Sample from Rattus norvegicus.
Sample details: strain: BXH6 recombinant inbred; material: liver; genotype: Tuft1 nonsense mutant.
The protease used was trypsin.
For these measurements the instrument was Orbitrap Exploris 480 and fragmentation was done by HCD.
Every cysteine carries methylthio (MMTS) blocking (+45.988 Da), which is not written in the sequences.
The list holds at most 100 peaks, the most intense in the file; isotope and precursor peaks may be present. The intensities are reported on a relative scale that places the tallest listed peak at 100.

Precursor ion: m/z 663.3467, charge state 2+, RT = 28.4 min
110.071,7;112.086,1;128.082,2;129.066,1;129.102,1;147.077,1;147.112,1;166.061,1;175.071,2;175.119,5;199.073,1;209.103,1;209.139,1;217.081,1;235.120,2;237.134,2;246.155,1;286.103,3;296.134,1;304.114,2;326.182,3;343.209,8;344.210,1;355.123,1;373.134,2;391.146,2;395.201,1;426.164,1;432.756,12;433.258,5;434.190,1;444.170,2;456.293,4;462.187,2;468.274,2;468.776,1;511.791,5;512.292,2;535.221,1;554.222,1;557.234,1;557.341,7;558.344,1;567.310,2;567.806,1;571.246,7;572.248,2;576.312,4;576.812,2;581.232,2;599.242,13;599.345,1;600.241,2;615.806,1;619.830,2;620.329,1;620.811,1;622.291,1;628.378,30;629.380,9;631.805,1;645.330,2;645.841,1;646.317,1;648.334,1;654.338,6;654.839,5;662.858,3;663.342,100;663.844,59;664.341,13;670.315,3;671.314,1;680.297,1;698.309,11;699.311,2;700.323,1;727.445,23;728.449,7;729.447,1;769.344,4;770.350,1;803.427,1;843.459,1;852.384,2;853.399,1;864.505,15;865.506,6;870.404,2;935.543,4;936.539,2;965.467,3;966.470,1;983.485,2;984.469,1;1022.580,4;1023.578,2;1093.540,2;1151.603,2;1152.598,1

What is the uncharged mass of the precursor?
1324.679 Da, the result of (m/z minus 1.00728) times 2.

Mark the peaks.
110.071 immonium H | 112.086 immonium R-NH3 | 147.077 a2 | 175.071 b2 | 175.119 y1 | 199.073 SE-H2O internal | 209.103 AH internal | 209.139 HV-CO internal | 217.081 SE internal | 237.134 HV internal | 246.155 y2 | 286.103 b3-H2O | 296.134 SAH internal | 304.114 b3 | 326.182 y3-NH3 | 343.209 y3 | 344.210 y3 isotope | 373.134 b4-H2O | 391.146 b4 | 395.201 SAHV internal | 432.756 y8 2+ | 433.258 y8 2+ isotope | 434.190 a5 | 444.170 b5-H2O | 456.293 y4 | 462.187 b5 | 468.274 y9 2+ | 468.776 y9 2+ isotope | 511.791 y10 2+ | 512.292 y10 2+ isotope | 557.341 y5 | 558.344 y5 isotope | 567.310 y11-H2O 2+ | 571.246 a6 | 572.248 a6 isotope | 576.312 y11 2+ | 576.812 y11 2+ isotope | 581.232 b6-H2O | 599.242 b6 | 600.241 b6 isotope | 619.830 y12 2+ | 620.329 y12 2+ isotope | 628.378 y6 | 629.380 y6 isotope | 654.338 parent-H2O 2+ | 654.839 parent-H2O 2+ isotope | 663.342 parent 2+ | 663.844 parent 2+ isotope | 664.341 parent 2+ 2nd isotope | 670.315 a7 | 671.314 a7 isotope | 680.297 b7-H2O | 698.309 b7 | 699.311 b7 isotope | 727.445 y7 | 728.449 y7 isotope | 729.447 y7 2nd isotope | 769.344 b8 | 770.350 b8 isotope | 852.384 b9-H2O | 864.505 y8 | 865.506 y8 isotope | 935.543 y9 | 936.539 y9 isotope | 965.467 b10-H2O | 966.470 b10-H2O isotope | 983.485 b10 | 1022.580 y10 | 1023.578 y10 isotope

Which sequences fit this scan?
SSESAHVATLPAR (prob. 0.99)